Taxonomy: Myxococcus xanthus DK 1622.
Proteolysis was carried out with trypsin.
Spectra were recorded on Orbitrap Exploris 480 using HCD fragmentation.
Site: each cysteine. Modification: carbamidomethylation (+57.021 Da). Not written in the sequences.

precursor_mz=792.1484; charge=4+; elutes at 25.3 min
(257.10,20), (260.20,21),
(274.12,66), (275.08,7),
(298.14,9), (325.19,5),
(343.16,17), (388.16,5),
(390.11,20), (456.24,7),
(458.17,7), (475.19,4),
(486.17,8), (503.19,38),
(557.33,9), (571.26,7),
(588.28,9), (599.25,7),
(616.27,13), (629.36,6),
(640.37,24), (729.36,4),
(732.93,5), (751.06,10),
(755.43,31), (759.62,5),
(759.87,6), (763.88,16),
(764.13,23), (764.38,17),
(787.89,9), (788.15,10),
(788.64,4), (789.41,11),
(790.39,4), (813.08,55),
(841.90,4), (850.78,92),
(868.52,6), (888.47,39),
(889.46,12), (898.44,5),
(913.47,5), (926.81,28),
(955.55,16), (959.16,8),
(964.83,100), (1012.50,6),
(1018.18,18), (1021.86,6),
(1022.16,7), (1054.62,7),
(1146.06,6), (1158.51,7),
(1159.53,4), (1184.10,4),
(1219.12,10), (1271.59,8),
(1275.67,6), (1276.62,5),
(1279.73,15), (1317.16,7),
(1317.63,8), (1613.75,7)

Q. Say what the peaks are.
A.
y2 260.20
b2 274.12
int. CN 275.08
int. PAE 298.14
int. PQV 325.19
int. NDI 343.16
b3 388.16
int. CND 390.11
int. NDII 456.24
b4-17 486.17
b4 503.19
y5 557.33
a5 588.28
b5-17 599.25
b5 616.27
y12^2 640.37
b6 729.36
y14^2 732.93
y20^3 751.06
y7 755.43
y27^4 763.88
y27^4 iso1 764.13
y27^4 iso2 764.38
precursor-17^4 787.89
precursor-17^4 iso1 788.15
y21^3 789.41
y22^3 813.08
y23^3 850.78
y8 868.52
y24^3 888.47
y25^3 926.81
y9 955.55
y26^3 964.83
y27^3 1018.18
y10 1054.62
b10 1158.51
y22^2 1219.12
y23^2 1275.67
y12 1279.73

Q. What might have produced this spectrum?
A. LCNDIIADENEREEGKPQVSLPTPAEIK
Est. probability: 0.99